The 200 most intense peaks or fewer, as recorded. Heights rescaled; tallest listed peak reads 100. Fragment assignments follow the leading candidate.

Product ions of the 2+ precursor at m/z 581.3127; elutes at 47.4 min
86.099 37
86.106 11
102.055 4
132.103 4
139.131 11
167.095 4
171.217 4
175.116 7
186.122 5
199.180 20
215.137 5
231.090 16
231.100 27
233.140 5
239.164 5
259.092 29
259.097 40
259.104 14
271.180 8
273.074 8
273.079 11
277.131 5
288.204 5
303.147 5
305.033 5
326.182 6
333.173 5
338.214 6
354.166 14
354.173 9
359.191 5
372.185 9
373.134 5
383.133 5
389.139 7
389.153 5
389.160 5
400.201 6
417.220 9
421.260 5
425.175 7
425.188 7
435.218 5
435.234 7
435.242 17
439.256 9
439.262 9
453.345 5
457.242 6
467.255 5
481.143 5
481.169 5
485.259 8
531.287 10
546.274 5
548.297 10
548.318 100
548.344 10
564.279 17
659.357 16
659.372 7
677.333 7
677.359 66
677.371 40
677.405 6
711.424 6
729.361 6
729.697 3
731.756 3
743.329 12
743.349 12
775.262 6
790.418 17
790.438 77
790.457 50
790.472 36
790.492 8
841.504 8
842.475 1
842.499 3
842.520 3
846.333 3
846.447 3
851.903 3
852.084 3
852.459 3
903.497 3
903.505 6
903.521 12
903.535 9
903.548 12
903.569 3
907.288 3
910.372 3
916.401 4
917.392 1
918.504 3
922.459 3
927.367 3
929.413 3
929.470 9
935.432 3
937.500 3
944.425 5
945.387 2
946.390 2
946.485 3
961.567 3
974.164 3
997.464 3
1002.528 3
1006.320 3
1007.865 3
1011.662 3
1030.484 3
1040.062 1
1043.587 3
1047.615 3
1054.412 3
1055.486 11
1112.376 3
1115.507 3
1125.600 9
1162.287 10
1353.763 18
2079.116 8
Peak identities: 132.103 y1 +L, 288.204 y2 +R, 548.318 y4 +PY, 677.359 y5 +E, 790.438 y6 +I, 903.535 y7 +I, 259.092 b2 +EE, 485.259 b4 +II, 271.180 y2-NH3, 531.287 y4-NH3, 659.357 y5-H2O, 354.166 b3-H2O, 467.255 b4-H2O, 102.055 a1, 231.100 a2, 86.099 imm(L/I)
Peptide call: EEIIEPYRL - 0.99
Formula: C53H84N12O17
Bonds covered: 6 of 8
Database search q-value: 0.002
Source protein: Solute carrier family 12 member 2 (SLC12A2, P55011)
Organism: Homo sapiens

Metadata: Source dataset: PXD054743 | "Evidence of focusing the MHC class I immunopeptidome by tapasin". The sample material stems from Homo sapiens. Sample details: strain: LCL 721.220; material: B-lymphoblast cell line; genotype: HLA-B*44:05 with tapasin; extract: MHC class I immunoaffinity purified peptides, acid eluted; fraction: 1. Data were acquired on peptides that had not been treated with a protease. MS/MS acquired on TripleTOF 5600.